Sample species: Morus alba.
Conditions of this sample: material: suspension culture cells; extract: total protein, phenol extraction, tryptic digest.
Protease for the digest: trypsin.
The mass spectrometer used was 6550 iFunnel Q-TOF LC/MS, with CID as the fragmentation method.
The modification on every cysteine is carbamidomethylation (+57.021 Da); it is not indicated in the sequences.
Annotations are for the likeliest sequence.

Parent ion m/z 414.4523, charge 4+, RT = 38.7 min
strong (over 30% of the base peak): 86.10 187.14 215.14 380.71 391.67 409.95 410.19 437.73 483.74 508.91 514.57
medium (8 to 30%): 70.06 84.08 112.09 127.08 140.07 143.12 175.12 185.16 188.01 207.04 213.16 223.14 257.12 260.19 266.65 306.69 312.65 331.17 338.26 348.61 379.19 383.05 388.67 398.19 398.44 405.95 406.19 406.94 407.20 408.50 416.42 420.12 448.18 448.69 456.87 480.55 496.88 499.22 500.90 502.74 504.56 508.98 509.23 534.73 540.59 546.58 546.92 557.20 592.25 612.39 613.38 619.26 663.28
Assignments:
- 175.12: y1 +R
- 266.65: y4 2+ +SNR
- 331.17: y5 2+ +E
- 380.71: y6 2+ +V
- 437.73: y7 2+ +N
- 514.57: y13 3+
- 619.26: y10-NH3 2+
- 409.95: parent-H2O 4+
- 410.19: parent-NH3 4+
- 86.10: imm. L/I
- 112.09: imm. R-NH3
Putative peptide: LSSINVENVESNRR and a calcium ion in place of two protons (+37.947 Da), position not fixed by the fragments
Confidence in the match: very weak